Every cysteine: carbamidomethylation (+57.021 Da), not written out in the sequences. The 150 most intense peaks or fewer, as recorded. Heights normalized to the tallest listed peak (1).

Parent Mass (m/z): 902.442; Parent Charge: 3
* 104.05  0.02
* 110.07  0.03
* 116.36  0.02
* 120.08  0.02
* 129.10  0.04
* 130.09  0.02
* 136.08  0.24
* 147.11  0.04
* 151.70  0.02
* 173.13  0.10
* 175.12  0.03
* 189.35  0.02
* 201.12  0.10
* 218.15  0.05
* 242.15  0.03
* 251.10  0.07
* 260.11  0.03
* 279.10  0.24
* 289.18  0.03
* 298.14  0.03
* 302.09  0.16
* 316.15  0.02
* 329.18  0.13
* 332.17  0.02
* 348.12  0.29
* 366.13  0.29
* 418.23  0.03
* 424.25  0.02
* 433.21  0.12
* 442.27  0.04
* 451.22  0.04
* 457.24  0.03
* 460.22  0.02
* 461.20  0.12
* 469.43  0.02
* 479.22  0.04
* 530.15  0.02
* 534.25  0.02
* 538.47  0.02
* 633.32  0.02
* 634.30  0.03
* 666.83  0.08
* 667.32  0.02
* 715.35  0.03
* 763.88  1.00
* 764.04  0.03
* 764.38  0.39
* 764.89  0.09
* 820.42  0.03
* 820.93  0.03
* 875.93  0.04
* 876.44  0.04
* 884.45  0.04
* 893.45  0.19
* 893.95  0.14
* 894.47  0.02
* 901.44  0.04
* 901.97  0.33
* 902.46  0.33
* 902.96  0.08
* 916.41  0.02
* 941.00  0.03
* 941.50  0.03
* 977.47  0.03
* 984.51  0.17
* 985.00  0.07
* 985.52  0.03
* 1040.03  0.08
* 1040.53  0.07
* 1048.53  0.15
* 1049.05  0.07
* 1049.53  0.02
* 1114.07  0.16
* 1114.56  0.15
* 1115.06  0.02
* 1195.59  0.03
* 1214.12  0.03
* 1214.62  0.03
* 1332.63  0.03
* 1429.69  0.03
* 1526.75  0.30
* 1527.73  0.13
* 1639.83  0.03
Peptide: YDSIMQSLQLPPHFATEISEEAAK [confident, 99%]
PTMs: none | Explained intensity: 72% | Cleavages seen: 18 of 23 | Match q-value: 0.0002 | Precursor neutral mass: 2704.304 Da | Residues the ladder does not order: Y1-D2, M5-Q6, T16-I18, S19-E20
Annotation: 763.88 = y14(2+), 764.38 = y14(2+)+i, 1526.75 = y14, 366.13 = b3, 348.12 = b3-H2O, 136.08 = Y immonium, 279.10 = b2, 984.51 = y18(2+), 1114.07 = y20(2+), 1114.56 = y20(2+)+i, 1048.53 = y10, 329.18 = int QSL, 461.20 = b4-H2O, 201.12 = y2-NH3, 764.89 = y14(2+)+2i, 1040.03 = y19-NH3(2+), 666.83 = y12(2+), 1040.53 = y19-NH3(2+)+i, 251.10 = a2, 218.15 = y2, 451.22 = a4, 875.93 = y16-NH3(2+), 884.45 = y16(2+), 129.10 = y1-H2O, 876.44 = y16-NH3(2+)+i, 442.27 = int SLQL, 479.22 = b4, 147.11 = y1, 1332.63 = y12, 289.18 = y3, 715.35 = y13(2+), 634.30 = y6, 1195.59 = y11, 418.23 = y4, 260.11 = int MQ, 457.24 = int QSLQ, 820.93 = y15(2+)+i, 820.42 = y15(2+), 941.50 = y17(2+)+i, 977.47 = y9, 1429.69 = y13, 1214.62 = y22(2+)+i, 941.00 = y17(2+), 110.07 = H immonium, 242.15 = int LQ, 1639.83 = y15, 1214.12 = y22(2+), 298.14 = int DSI-H2O, 1115.06 = y20(2+)+2i, 1049.53 = y10+i, 316.15 = int DSI, 130.09 = y1-NH3, 120.08 = F immonium, 332.17 = int SIM, 667.32 = y12(2+)+i, 460.22 = int SIMQ, 104.05 = M immonium

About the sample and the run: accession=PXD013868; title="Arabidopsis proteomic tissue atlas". Sample species: Arabidopsis thaliana. Conditions of this sample: strain: Columbia-0; genotype: wild type. Enzyme: trypsin. MS/MS on Q Exactive HF, fragmentation by HCD.